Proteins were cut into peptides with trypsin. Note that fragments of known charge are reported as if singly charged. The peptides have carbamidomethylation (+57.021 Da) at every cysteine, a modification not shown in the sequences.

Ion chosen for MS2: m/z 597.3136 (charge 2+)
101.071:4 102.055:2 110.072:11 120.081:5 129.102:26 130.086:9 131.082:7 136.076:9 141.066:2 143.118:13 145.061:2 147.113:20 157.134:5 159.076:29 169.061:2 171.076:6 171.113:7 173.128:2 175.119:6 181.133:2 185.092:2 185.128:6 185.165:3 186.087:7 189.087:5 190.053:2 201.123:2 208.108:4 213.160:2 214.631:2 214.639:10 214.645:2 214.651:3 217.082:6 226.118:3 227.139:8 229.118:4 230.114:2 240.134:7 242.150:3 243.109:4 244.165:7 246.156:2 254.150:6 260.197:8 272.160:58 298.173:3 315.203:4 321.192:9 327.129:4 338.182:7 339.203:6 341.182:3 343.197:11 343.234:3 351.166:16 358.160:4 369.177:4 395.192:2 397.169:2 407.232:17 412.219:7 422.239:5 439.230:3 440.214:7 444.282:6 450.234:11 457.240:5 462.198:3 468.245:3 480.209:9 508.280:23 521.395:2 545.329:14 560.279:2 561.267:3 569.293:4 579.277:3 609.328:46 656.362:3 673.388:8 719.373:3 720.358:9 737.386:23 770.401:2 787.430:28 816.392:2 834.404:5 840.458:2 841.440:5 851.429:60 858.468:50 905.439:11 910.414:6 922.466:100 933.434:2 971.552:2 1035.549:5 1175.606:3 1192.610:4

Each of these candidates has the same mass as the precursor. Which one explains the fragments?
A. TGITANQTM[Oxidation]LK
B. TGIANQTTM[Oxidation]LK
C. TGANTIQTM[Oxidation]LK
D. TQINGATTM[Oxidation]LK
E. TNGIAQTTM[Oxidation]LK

Candidate B. Matched b and y ions stand at 8 for A, 13 for B, 7 for C, 10 for D and 7 for E.

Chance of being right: 99%
Marked peaks: y1 +K 147.113, y2 +L 260.197, y3 +M[Oxidation] 407.232, y4 +T 508.280, y5 +T 609.328, y6 +Q 737.386, y7 +N 851.429, y8 +A 922.466, y9 +I 1035.549, b2 +TG 159.076, b3 +I 272.160, b4 +A 343.197, b5 +N 457.240, y1-H2O 129.102, y1-NH3 130.086, y3-CH4SO 343.234, y4-CH4SO 444.282, y5-CH4SO 545.329, y6-CH4SO 673.388, y6-H2O 719.373, y6-NH3 720.358, y7-CH4SO 787.430, y7-NH3 834.404, y8-CH4SO 858.468, y8-NH3 905.439, y9-CH4SO 971.552, b2-H2O 141.066, b3-H2O 254.150, b5-H2O 439.230, b5-NH3 440.214, a2 131.082, a3 244.165, a4 315.203, int. GI-CO 143.118, int. IA-CO 157.134, int. GI 171.113, int. IA 185.128, int. AN 186.087, int. QT 230.114, int. GIA 242.150, int. NQ 243.109, imm(Q) 101.071